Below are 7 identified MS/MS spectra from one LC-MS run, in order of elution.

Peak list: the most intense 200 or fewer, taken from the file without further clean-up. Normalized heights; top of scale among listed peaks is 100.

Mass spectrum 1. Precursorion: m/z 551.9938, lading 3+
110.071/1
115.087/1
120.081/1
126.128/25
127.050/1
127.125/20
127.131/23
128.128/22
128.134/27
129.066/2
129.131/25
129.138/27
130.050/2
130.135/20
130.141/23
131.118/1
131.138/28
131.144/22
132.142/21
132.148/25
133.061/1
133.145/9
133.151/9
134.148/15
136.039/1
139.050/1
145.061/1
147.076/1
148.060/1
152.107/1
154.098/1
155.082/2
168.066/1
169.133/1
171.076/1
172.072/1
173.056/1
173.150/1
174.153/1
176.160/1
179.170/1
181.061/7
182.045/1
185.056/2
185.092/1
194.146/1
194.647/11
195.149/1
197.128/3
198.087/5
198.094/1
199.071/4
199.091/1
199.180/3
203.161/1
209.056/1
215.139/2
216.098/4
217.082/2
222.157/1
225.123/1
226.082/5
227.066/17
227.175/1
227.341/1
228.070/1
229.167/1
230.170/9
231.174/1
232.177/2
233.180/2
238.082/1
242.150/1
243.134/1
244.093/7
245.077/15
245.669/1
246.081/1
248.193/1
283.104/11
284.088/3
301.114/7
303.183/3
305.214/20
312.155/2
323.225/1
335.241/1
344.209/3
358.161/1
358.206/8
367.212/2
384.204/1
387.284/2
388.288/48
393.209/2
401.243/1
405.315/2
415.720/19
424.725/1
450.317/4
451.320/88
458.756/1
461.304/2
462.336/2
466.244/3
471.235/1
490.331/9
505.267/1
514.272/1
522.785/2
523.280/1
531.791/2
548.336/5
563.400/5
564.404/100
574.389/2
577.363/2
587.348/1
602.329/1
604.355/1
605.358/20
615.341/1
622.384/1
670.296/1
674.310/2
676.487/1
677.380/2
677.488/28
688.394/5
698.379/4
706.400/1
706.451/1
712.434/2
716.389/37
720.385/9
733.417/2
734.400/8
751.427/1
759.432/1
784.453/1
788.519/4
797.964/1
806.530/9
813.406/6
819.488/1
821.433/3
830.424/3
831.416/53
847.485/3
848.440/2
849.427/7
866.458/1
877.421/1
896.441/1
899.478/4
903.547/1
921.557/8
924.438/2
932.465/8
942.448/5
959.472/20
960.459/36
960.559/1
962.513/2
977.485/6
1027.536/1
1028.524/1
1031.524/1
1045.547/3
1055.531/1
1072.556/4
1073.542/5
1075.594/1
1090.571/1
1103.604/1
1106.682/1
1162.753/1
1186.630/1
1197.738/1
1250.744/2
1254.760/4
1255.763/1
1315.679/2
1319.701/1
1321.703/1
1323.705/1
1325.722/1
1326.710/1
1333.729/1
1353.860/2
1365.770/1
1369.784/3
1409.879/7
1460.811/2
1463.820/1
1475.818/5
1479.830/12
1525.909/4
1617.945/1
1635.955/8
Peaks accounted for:
- 451.320: y1
- 564.404: y2
- 677.488: y3
- 806.530: y4
- 921.557: y5
- 1353.860: y6
- 1525.909: y8
- 244.093: b2
- 301.114: b3
- 733.417: b4
- 367.212: b4++
- 848.440: b5
- 424.725: b5++
- 977.485: b6
- 1090.571: b7
- 602.329: b8++
- 788.519: y4-H2O
- 903.547: y5-H2O
- 226.082: b2-H2O
- 227.066: b2-NH3
- 283.104: b3-H2O
- 284.088: b3-NH3
- 716.389: b4-NH3
- 358.206: b4-H2O++
- 831.416: b5-NH3
- 415.720: b5-H2O++
- 959.472: b6-H2O
- 960.459: b6-NH3
- 1072.556: b7-H2O
- 1073.542: b7-NH3
- 1186.630: b8-NH3
- 216.098: a2
- 145.061: int DG-CO
- 173.056: int DG
- 199.180: int II-CO
- 215.139: int EI-CO
- 217.082: int DE-CO
- 225.123: int EI-H2O
- 227.175: int II
- 243.134: int EI
- 245.077: int DE
- 358.161: int DEI
- 462.336: int GK[+304.2071]-CO
- 490.331: int GK[+304.2071]
- 548.336: int K[+304.2071]D
- 605.358: int DGK[+304.2071]
- 677.380: int K[+304.2071]DE
- 720.385: int DGK[+304.2071]D
- 734.400: int GK[+304.2071]DE
- 305.214: cleaved tag
- 126.128: reporter
- 127.125: reporter
- 127.131: reporter
- 128.128: reporter
- 128.134: reporter
- 129.131: reporter
- 129.138: reporter
- 130.135: reporter
- 130.141: reporter
- 131.138: reporter
- 131.144: reporter
- 132.142: reporter
- 132.148: reporter
- 133.145: reporter
- 133.151: reporter
- 134.148: reporter
- 228.070: b2-NH3 13C
- 246.081: int DE 13C
Possible peptides:
- QDGK[+304.2071]DEIIK[+304.2071]	firm, 99%
Mass error: +0.1 ppm
Protein match: Cytoplasmic FMR1-interacting protein (Cyfip2, A0A0G2JT63)
Protein positions: 1213-1221

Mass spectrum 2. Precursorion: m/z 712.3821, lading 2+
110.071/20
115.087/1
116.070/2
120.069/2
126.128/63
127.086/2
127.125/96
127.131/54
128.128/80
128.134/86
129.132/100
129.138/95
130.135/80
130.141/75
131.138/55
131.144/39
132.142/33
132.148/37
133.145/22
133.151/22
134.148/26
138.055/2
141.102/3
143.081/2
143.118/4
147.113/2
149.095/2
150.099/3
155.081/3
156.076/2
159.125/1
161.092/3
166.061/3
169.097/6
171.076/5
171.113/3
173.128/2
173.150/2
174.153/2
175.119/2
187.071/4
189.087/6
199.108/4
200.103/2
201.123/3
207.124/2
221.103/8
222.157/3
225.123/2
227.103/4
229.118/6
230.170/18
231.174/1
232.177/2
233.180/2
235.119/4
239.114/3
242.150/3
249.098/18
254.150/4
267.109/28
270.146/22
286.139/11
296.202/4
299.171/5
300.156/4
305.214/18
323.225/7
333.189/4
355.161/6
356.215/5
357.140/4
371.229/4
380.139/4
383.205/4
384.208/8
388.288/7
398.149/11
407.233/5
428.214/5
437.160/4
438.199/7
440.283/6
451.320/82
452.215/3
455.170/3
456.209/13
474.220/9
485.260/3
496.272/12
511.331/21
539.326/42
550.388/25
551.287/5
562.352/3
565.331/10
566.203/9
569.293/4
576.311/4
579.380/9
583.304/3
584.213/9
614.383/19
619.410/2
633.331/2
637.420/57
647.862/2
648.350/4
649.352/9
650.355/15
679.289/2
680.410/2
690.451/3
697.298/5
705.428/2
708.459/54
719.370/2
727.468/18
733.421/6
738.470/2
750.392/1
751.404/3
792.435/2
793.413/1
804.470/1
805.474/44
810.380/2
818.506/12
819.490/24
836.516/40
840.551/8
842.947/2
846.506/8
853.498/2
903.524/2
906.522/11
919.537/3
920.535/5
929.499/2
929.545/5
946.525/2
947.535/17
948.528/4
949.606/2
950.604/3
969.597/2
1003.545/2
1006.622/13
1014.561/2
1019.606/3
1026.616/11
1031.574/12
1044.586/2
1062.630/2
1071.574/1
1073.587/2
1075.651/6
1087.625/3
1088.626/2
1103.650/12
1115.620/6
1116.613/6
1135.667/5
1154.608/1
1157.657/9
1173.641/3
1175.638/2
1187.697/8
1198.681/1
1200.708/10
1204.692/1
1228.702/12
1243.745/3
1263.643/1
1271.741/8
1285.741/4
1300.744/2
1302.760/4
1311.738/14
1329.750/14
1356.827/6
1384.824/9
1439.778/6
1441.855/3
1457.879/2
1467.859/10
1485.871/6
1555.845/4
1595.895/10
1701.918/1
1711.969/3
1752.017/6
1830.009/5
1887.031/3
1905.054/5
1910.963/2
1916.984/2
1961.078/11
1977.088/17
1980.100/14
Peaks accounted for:
- 451.320: y1
- 614.383: y2
- 727.468: y3
- 840.551: y4
- 969.597: y5
- 1026.616: y6
- 1157.657: y7
- 647.862: y8++
- 267.109: b2
- 398.149: b3
- 455.170: b4
- 584.213: b5
- 697.298: b6
- 810.380: b7
- 249.098: b2-H2O
- 380.139: b3-H2O
- 437.160: b4-H2O
- 566.203: b5-H2O
- 679.289: b6-H2O
- 239.114: a2
- 300.156: int GEI
- 356.215: int EIL
- 110.071: imm H
- 305.214: cleaved tag
- 126.128: reporter
- 127.125: reporter
- 127.131: reporter
- 128.128: reporter
- 128.134: reporter
- 129.132: reporter
- 129.138: reporter
- 130.135: reporter
- 130.141: reporter
- 131.138: reporter
- 131.144: reporter
- 132.142: reporter
- 132.148: reporter
- 133.145: reporter
- 133.151: reporter
- 134.148: reporter
Possible peptides:
- EHMGEILYK[+304.2071]	firm, 99%
Mass error: -0.4 ppm
Protein match: V-type proton ATPase catalytic subunit A (Atp6v1a, A0A1W2Q641)
Protein positions: 618-626

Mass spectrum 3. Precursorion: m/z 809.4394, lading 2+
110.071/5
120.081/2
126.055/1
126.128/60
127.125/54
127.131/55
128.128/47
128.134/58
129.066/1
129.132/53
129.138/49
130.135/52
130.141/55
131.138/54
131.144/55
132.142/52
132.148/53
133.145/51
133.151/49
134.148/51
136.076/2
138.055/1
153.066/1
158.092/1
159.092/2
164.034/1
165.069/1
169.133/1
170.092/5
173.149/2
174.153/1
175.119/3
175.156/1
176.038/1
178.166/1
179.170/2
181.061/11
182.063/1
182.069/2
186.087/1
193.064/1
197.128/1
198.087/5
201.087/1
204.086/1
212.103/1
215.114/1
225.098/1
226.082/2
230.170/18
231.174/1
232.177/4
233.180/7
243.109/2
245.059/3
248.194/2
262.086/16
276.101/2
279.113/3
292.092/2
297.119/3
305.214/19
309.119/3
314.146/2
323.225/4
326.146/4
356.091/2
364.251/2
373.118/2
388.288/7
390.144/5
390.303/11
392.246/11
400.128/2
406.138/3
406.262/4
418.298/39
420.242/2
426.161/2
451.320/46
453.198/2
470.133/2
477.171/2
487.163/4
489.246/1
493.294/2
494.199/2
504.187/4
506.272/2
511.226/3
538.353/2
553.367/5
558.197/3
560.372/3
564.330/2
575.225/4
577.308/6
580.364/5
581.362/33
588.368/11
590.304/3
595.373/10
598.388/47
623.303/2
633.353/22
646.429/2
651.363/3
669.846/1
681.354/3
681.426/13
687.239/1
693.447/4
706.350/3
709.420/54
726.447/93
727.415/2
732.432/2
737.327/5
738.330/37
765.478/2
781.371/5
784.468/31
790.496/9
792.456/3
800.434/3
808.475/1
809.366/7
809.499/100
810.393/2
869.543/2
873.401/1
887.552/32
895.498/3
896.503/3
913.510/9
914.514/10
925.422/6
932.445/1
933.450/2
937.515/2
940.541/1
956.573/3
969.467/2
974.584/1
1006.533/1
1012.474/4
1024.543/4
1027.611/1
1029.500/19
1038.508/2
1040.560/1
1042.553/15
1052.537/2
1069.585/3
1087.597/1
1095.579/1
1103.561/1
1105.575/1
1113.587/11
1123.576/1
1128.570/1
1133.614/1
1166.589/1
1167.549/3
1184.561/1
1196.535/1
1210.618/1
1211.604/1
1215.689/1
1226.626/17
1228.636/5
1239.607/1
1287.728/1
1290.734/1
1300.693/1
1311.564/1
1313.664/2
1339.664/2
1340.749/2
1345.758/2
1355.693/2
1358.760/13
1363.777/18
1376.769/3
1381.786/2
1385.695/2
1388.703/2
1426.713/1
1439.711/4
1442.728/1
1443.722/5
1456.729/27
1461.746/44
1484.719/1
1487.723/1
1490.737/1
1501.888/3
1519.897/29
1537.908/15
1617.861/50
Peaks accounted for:
- 451.320: y1
- 580.364: y2
- 693.447: y3
- 790.496: y4
- 887.552: y5
- 406.262: b1
- 493.294: b2
- 564.330: b3
- 869.543: y5-H2O
- 956.573: y6-H3PO4
- 1027.611: y7-H3PO4
- 633.353: b4-H3PO4
- 940.541: b7-H3PO4
- 1069.585: b8-H3PO4
- 800.434: prec-H2O++
- 305.214: cleaved tag
- 126.128: reporter
- 127.125: reporter
- 127.131: reporter
- 128.128: reporter
- 128.134: reporter
- 129.132: reporter
- 129.138: reporter
- 130.135: reporter
- 130.141: reporter
- 131.138: reporter
- 131.144: reporter
- 132.142: reporter
- 132.148: reporter
- 133.145: reporter
- 133.151: reporter
- 134.148: reporter
Possible peptides:
- [+304.2071]-TSAS[+79.9663]PPLEK[+304.2071]	good, 90%
Mass error: -1.8 ppm

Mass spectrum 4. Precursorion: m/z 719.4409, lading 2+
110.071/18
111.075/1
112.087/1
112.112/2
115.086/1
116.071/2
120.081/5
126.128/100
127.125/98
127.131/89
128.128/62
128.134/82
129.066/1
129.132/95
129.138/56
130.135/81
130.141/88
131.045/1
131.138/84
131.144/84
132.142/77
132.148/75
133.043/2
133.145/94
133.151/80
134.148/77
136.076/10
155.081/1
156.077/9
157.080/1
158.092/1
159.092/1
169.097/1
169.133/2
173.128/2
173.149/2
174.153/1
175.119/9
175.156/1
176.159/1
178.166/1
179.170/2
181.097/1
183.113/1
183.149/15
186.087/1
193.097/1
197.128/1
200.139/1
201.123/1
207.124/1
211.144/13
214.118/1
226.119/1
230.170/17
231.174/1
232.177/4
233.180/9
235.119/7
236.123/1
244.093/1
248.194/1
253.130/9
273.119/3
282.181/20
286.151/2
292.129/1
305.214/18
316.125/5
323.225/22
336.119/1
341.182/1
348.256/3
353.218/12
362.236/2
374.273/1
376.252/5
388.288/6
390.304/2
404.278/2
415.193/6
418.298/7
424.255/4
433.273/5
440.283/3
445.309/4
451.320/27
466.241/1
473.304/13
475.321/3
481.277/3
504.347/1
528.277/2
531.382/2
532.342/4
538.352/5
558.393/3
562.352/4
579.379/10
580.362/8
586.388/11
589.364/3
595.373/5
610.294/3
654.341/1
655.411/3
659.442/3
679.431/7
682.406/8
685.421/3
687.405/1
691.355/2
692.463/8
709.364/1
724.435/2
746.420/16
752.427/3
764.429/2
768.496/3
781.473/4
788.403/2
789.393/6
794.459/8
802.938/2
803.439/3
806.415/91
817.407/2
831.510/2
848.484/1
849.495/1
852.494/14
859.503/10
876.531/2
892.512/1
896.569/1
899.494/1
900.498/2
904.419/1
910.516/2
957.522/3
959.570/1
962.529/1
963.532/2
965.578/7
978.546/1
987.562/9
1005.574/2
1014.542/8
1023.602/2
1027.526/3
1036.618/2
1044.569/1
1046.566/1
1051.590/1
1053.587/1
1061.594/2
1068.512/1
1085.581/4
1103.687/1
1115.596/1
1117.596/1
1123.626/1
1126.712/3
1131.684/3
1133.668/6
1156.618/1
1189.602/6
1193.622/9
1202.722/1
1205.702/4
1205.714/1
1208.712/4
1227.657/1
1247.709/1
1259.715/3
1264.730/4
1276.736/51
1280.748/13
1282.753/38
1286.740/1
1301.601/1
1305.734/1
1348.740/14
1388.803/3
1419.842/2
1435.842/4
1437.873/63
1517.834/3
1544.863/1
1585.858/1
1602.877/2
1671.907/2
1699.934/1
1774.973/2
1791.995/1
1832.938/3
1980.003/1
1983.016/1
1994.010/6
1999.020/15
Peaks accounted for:
- 451.320: y1
- 579.379: y2
- 692.463: y3
- 852.494: y4
- 965.578: y5
- 1036.618: y6
- 473.304: b2
- 586.388: b3
- 746.420: b4
- 859.503: b5
- 987.562: b6
- 562.352: y2-NH3
- 374.273: a1
- 445.309: a2
- 558.393: a3
- 831.510: a5
- 959.570: a6
- 1437.873: prec
- 133.043: imm C(cam)
- 305.214: cleaved tag
- 126.128: reporter
- 127.125: reporter
- 127.131: reporter
- 128.128: reporter
- 128.134: reporter
- 129.132: reporter
- 129.138: reporter
- 130.135: reporter
- 130.141: reporter
- 131.138: reporter
- 131.144: reporter
- 132.142: reporter
- 132.148: reporter
- 133.145: reporter
- 133.151: reporter
- 134.148: reporter
Possible peptides:
- [+304.2071]-PALC[+57.0215]IQK[+304.2071]	firm, 99%
Mass error: +0.1 ppm

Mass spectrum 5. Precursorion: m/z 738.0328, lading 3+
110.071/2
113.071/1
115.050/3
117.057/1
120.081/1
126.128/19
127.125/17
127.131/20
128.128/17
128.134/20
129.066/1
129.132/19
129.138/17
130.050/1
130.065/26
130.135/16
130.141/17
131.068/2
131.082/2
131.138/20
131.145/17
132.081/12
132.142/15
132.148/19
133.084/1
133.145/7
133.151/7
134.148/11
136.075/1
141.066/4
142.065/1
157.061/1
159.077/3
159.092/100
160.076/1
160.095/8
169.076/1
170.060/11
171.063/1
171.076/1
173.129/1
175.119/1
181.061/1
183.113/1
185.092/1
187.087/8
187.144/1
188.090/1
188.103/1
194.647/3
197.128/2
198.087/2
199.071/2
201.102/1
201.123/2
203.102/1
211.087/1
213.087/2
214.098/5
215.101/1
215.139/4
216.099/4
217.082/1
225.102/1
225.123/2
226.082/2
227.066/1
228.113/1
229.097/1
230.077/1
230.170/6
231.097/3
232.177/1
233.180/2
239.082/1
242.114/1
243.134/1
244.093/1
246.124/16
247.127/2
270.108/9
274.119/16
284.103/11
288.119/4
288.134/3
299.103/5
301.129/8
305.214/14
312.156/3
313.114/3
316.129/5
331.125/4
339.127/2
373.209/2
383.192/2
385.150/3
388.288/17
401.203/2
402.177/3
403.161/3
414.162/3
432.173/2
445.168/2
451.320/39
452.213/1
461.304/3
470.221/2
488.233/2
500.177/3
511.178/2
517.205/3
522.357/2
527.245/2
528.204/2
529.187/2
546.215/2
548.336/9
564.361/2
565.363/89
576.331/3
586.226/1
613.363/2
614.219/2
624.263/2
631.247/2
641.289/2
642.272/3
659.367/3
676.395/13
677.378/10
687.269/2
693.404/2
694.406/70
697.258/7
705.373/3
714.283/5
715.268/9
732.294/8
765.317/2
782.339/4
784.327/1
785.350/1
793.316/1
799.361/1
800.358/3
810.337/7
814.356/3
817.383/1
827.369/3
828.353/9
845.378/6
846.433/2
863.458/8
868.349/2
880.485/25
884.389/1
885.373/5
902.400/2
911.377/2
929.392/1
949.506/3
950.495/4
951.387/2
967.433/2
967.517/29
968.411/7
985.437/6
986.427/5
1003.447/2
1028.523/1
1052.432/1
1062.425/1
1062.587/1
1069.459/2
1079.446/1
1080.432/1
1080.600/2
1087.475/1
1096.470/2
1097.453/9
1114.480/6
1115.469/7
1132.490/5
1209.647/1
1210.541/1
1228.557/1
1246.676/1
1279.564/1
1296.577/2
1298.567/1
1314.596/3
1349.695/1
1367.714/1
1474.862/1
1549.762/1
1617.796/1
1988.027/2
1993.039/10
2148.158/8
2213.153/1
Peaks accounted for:
- 451.320: y1
- 565.363: y2
- 694.406: y3
- 880.485: y4
- 967.517: y5
- 1080.600: y6
- 1209.647: y7
- 1367.714: y9
- 301.129: b2
- 402.177: b3
- 517.205: b4
- 631.247: b5
- 732.294: b6
- 845.378: b7
- 902.400: b8
- 1003.447: b9
- 1132.490: b10
- 548.336: y2-NH3
- 676.395: y3-H2O
- 677.378: y3-NH3
- 863.458: y4-NH3
- 949.506: y5-H2O
- 950.495: y5-NH3
- 1062.587: y6-H2O
- 1349.695: y9-H2O
- 284.103: b2-NH3
- 385.150: b3-NH3
- 500.177: b4-NH3
- 614.219: b5-NH3
- 714.283: b6-H2O
- 715.268: b6-NH3
- 827.369: b7-H2O
- 828.353: b7-NH3
- 884.389: b8-H2O
- 885.373: b8-NH3
- 985.437: b9-H2O
- 986.427: b9-NH3
- 1114.480: b10-H2O
- 1115.469: b10-NH3
- 1228.557: b11-NH3
- 1314.596: b12-H2O
- 817.383: a7
- 131.082: int GT-CO
- 141.066: int GT-H2O
- 159.077: int GT
- 173.129: int IS-CO
- 183.113: int IS-H2O
- 187.144: int TL-CO
- 188.103: int NT-CO
- 197.128: int TL-H2O
- 198.087: int NT-H2O
- 199.071: int TD-H2O
- 201.123: int IS
- 203.102: int TE-CO
- 213.087: int TE-H2O
- 215.139: int TL
- 216.099: int NT
- 217.082: int TD
- 225.123: int EI-H2O
- 226.082: int EN-H2O
- 230.077: int DN
- 231.097: int TE
- 243.134: int EI
- 244.093: int EN
- 246.124: int SW-CO
- 270.108: int GTE-H2O
- 274.119: int SW
- 288.119: int GTE
- 288.134: int WE-CO
- 313.114: int NTD-H2O
- 316.129: int WE
- 331.125: int NTD
- 373.209: int TLGT
- 401.203: int LGTE
- 403.161: int SWE
- 432.173: int TDNT
- 445.168: int NTDN
- 159.092: imm W
- 305.214: cleaved tag
- 126.128: reporter
- 127.125: reporter
- 127.131: reporter
- 128.128: reporter
- 128.134: reporter
- 129.132: reporter
- 129.138: reporter
- 130.135: reporter
- 130.141: reporter
- 131.138: reporter
- 131.145: reporter
- 132.142: reporter
- 132.148: reporter
- 133.145: reporter
- 133.151: reporter
- 134.148: reporter
- 160.095: imm W 13C
- 247.127: int SW-CO 13C
Possible peptides:
- WNTDNTLGTEISWENK[+304.2071]	firm, 99%
Mass error: -0.1 ppm
Protein match: Non-selective voltage-gated ion channel VDAC3 (Vdac3, Q9R1Z0)
Protein positions: 75-90

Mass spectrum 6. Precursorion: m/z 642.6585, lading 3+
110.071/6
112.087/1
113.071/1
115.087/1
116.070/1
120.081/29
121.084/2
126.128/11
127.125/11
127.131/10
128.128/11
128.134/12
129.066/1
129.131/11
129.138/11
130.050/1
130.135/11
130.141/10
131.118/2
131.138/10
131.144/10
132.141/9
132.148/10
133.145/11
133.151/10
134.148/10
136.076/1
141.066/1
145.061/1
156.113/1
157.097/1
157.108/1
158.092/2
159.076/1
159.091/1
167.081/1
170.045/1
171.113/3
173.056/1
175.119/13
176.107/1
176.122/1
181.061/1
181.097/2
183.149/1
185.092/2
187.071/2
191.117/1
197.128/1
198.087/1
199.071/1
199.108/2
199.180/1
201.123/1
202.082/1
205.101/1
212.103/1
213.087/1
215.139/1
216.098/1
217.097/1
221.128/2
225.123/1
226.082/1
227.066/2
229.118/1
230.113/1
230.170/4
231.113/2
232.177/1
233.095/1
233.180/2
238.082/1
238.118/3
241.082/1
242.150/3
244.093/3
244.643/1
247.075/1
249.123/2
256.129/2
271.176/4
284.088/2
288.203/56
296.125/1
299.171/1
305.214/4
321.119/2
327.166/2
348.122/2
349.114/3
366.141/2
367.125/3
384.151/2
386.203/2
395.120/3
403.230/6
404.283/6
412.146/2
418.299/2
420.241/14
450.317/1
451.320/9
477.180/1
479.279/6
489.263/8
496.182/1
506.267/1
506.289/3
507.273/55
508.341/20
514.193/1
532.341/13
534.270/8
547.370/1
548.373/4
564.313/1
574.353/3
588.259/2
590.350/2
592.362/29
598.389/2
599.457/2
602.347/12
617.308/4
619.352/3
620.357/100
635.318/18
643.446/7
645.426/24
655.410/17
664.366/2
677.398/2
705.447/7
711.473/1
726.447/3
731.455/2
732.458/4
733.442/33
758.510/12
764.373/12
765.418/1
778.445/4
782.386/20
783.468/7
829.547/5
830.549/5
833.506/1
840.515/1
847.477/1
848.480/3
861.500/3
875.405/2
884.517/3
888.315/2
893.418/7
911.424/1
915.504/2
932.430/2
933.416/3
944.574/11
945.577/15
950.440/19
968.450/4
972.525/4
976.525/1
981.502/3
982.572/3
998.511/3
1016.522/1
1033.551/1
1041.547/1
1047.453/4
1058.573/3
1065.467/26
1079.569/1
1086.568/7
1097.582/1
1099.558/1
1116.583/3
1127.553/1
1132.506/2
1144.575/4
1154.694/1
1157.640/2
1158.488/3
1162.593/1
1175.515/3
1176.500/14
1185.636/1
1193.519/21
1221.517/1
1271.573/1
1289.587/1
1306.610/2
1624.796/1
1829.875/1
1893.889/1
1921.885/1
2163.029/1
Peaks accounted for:
- 175.119: y1
- 288.203: y2
- 403.230: y3
- 534.270: y4
- 635.318: y5
- 782.386: y6
- 893.418: y7
- 950.440: y8
- 1065.467: y9
- 1193.519: y10
- 1306.610: y11
- 420.241: b1
- 507.273: b2
- 620.357: b3
- 733.442: b4
- 861.500: b5
- 976.525: b6
- 1033.551: b7
- 1144.575: b8
- 157.108: y1-H2O
- 158.092: y1-NH3
- 271.176: y2-NH3
- 386.203: y3-NH3
- 617.308: y5-H2O
- 764.373: y6-H2O
- 875.405: y7-H2O
- 932.430: y8-H2O
- 933.416: y8-NH3
- 1047.453: y9-H2O
- 1175.515: y10-H2O
- 1176.500: y10-NH3
- 588.259: y10-H2O++
- 1289.587: y11-NH3
- 489.263: b2-H2O
- 602.347: b3-H2O
- 1016.522: b7-NH3
- 1127.553: b8-NH3
- 479.279: a2
- 592.362: a3
- 705.447: a4
- 833.506: a5
- 1116.583: a8
- 145.061: int DG-CO
- 173.056: int DG
- 201.123: int SL
- 205.101: int TM-CO
- 216.098: int QD-CO
- 221.128: int FT-CO
- 229.118: int DL
- 231.113: int FT-H2O
- 233.095: int TM
- 242.150: int LQ
- 244.093: int QD
- 247.075: int MD
- 249.123: int FT
- 284.088: int DGE[-18.0106]
- 348.122: int TMD
- 412.146: int QDGE[-18.0106]
- 112.087: imm R-NH3
- 120.081: imm F
- 305.214: cleaved tag
- 126.128: reporter
- 127.125: reporter
- 127.131: reporter
- 128.128: reporter
- 128.134: reporter
- 129.131: reporter
- 129.138: reporter
- 130.135: reporter
- 130.141: reporter
- 131.138: reporter
- 131.144: reporter
- 132.141: reporter
- 132.148: reporter
- 133.145: reporter
- 133.151: reporter
- 134.148: reporter
- 121.084: imm F 13C
- 176.122: y1 13C
Possible peptides:
- [+304.2071]-DSLLQDGE[-18.0106]FTMDLR	good, 90%
Mass error: +0.6 ppm
Protein match: Profilin-1 (Pfn1, P62963)
Protein positions: 76-89

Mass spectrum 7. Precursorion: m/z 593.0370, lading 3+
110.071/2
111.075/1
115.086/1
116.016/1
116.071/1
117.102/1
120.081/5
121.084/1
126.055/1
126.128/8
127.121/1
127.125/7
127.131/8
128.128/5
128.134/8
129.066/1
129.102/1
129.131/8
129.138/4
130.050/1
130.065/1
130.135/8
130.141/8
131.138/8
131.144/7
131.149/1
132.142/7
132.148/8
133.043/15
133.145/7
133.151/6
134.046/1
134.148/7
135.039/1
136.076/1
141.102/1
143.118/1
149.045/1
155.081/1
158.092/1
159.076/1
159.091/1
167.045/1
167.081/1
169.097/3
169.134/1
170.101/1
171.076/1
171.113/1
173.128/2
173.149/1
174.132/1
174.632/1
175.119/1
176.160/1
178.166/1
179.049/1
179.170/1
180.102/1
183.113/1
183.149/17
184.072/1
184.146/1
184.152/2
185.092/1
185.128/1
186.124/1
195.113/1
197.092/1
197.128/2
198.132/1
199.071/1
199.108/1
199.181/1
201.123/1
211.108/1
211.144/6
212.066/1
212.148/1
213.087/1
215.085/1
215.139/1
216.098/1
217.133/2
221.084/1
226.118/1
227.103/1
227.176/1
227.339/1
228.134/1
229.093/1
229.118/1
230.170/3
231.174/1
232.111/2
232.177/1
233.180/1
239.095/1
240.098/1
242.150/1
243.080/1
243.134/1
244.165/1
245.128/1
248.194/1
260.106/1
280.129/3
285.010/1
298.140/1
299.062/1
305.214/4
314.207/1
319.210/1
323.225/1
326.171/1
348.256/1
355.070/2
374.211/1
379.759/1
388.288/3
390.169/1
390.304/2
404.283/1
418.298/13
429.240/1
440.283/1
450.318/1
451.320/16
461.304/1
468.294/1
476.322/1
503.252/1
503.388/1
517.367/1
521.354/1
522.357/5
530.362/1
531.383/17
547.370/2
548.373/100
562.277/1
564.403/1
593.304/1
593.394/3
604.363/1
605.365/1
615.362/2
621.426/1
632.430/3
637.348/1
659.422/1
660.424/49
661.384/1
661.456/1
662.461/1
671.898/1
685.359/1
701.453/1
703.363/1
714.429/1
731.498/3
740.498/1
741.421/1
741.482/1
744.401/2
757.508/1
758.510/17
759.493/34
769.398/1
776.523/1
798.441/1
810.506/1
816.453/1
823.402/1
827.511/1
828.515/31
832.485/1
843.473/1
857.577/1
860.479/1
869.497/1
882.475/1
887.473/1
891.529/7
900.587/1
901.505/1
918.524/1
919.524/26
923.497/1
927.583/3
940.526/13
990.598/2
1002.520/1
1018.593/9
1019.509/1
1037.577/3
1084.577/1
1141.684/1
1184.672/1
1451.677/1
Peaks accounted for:
- 451.320: y1
- 548.373: y2
- 661.456: y3
- 758.510: y4
- 379.759: y4++
- 857.577: y5
- 418.298: b1
- 531.383: b2
- 660.424: b3
- 759.493: b4
- 919.524: b5
- 1018.593: b6
- 530.362: y2-H2O
- 740.498: y4-H2O
- 741.482: b4-H2O
- 901.505: b5-H2O
- 390.304: a1
- 503.388: a2
- 632.430: a3
- 731.498: a4
- 891.529: a5
- 990.598: a6
- 169.134: int VP-CO
- 183.149: int PL-CO
- 197.128: int VP
- 201.123: int EV-CO
- 211.108: int EV-H2O
- 211.144: int PL
- 215.139: int LE-CO
- 229.118: int EV
- 232.111: int VC[+57.0215]-CO
- 243.134: int LE
- 260.106: int VC[+57.0215]
- 133.043: imm C(cam)
- 305.214: cleaved tag
- 126.128: reporter
- 127.121: reporter
- 127.125: reporter
- 127.131: reporter
- 128.128: reporter
- 128.134: reporter
- 129.131: reporter
- 129.138: reporter
- 130.135: reporter
- 130.141: reporter
- 131.138: reporter
- 131.144: reporter
- 131.149: reporter
- 132.142: reporter
- 132.148: reporter
- 133.145: reporter
- 133.151: reporter
- 134.148: reporter
- 134.046: imm C(cam) 13C
- 184.152: int PL-CO 13C
- 198.132: int VP 13C
- 212.148: int PL 13C
- 662.461: y3 13C
Possible peptides:
- [+304.2071]-LLEVC[+57.0215]VPLPK[+304.2071] with an M+1 precursor	firm, 99%
Protein match: 1-phosphatidylinositol 3-phosphate 5-kinase (Pikfyve, A0A8I5YBG1)
Protein positions: 1418-1427

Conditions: The sample under study is from Rattus norvegicus. Sample details: material: hippocampus; time: young adult (8 weeks old at start); tmt mix: ethanol gavage and water gavage rats; fraction: 16. Proteolysis was carried out with trypsin. The spectra were recorded on Q Exactive HF.